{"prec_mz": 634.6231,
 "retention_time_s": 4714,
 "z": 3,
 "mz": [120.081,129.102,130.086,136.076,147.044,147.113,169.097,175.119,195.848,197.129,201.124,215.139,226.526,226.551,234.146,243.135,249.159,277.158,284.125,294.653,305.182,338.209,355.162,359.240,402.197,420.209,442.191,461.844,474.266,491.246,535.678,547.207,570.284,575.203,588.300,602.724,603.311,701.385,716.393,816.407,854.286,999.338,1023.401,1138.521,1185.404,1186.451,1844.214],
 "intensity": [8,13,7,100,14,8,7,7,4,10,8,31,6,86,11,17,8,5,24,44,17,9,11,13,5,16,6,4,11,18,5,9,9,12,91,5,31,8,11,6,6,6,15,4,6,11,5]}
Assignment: KFDEWSDDYLEDLAR
Estimated confidence: high, 90%
Alternative assignments: nothing close
PTMs: none; Monoisotopic mass: 1900.8479 Da; Cleavages seen: 6 of 14; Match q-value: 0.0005; Protein match: mitogen-activated protein kinase kinase (FOMPIDRAFT_1024909, S8DXH5); Neutral mass: 1900.847 Da; Order taken from the database: K1-D8, L13-A14
Peak annotations:
  136.08 imm(Y)
  603.31 y5
  1023.40 b8
  359.24 y3
  474.27 y4
  1186.45 b9
  716.39 y6
  120.08 imm(F)
  175.12 y1

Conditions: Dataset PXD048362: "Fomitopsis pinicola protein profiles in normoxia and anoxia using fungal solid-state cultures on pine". Origin (species): Fomitopsis pinicola. Shotgun proteomics compared the brown-rot fungus Fomitopsis pinicola grown in solid-state culture on pine wood under normoxia (air) and anoxia (nitrogen). The aim was to characterise the molecular changes, including wood-degrading enzymes, induced by each atmosphere. The proteins underwent trypsin digestion. Recorded on Orbitrap Exploris 480.